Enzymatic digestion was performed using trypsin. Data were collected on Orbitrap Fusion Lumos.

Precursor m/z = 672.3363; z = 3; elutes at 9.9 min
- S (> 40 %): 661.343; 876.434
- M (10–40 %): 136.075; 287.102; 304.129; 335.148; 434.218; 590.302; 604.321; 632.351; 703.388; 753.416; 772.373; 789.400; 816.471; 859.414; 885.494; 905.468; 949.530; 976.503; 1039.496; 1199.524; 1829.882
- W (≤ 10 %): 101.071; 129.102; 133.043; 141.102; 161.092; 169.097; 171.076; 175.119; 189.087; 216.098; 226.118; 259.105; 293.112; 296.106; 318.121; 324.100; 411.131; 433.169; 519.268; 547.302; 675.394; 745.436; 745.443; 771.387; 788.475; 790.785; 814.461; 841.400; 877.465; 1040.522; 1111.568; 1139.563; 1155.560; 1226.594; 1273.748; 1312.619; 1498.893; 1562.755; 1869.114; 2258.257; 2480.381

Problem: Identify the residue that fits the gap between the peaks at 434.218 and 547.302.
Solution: The distance between the peaks is 113.084, which fits the residue mass of leucine or isoleucine (L/I), 113.084.

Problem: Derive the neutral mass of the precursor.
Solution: 2013.987 Da; that is (m/z − 1.00728) times 3.

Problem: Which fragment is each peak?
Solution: y6 = 661.343, y8 = 876.434, y7 = 789.400, immonium Y = 136.075, b9 = 976.503, y5 = 604.321, b7 = 703.388, b8 = 816.471, y9 = 1039.496, y7-NH3 = 772.373, y16-NH3 = 1829.882, y10 = 1199.524, y3 = 434.218, b6 = 590.302, y8-NH3 = 859.414, int(PQGVHL) = 632.351, y2 = 335.148, immonium Q = 101.071, int(C(+57.02)Y-CO) = 296.106, a2 = 141.102, a10 = 1111.568, a7 = 675.394, y11 = 1312.619, a8 = 788.475, immonium C(cam) = 133.043, y1 = 175.119, y4 = 547.302, b2 = 169.097, int(PQGVH) = 519.268, y13 = 1562.755, b11 = 1226.594, b10 = 1139.563, int(SQ) = 216.098, y2-NH3 = 318.121, int(PQ) = 226.118, int(C(+57.02)Y) = 324.100, int(C(+57.02)YS) = 411.131

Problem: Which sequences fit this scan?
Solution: APQGVHLIC(+57.02)YSQGGLVC(+57.02)R - 0.99